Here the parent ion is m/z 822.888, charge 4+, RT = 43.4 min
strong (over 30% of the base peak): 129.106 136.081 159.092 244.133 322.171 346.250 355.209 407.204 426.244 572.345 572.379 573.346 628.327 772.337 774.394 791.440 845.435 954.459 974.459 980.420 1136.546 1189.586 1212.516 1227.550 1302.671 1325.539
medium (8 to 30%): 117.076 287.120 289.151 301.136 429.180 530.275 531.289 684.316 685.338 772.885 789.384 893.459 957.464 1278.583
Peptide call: SGVYWSWNKDSASFENQLSQEASDPEKAK (90%)
Mods: none; Formula: C144H210N38O51; Matched intensity: 51%; Bonds covered: 12 of 28; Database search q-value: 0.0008; Order taken from the database: S1-V3, W5-N8, K9-A12, S13-E15, N16-Q17, S19-Q20, S23-D24, P25-E26, K27-K29
Matched peaks: y1-H2O = 129.11, W immonium = 159.09, b3 = 244.13, int. WN = 301.14, y3 = 346.25, b4 = 407.20, int. PEKA = 426.24, y5 = 572.35, y14²⁺ = 772.89, y7 = 774.39, y8 = 845.44, y17²⁺ = 954.46, y9-NH3 = 957.46, y9 = 974.46, b8 = 980.42, y11 = 1189.59, y12 = 1302.67

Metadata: Species in the dataset: Arabidopsis thaliana and Zea mays. Protein cleavage by trypsin. Tandem mass spectra were obtained on TripleTOF 5600.